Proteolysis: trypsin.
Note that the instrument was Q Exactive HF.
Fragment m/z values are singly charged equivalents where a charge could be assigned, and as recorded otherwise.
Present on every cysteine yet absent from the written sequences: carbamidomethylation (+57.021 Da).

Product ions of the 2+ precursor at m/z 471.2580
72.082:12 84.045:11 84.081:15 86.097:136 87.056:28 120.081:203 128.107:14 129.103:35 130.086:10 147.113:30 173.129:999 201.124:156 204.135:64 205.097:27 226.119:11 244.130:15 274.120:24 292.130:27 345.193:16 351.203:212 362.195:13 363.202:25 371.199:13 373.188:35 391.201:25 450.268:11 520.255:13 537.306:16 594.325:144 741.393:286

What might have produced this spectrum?
SIFGSVFGK
Probability: 99%

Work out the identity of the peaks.
imm. V at 72.082, imm. K-17 at 84.081, imm. L/I at 86.097, imm. F at 120.081, y1-18 at 129.103, y1-17 at 130.086, y1 at 147.113, a2 at 173.129, b2 at 201.124, y2 at 204.135, internal-FG at 205.097, internal-GSV-18 at 226.119, internal-GSV at 244.130, internal-FGS-18 at 274.120, internal-FGS at 292.130, y3 at 351.203, y7-18(2+) at 362.195, y7(2+) at 371.199, y4 at 450.268, y5 at 537.306, y6 at 594.325, y7 at 741.393

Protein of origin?
Meiotic expression up-regulated protein 6 PH domain-containing protein (VDGE_06856, A0A444S836), residues 370 to 378 (other genes whose proteins hold it: 1).

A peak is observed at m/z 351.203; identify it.
What appears at m/z 351.203 is y3, namely the last 3 residues (FGK), charge 1+.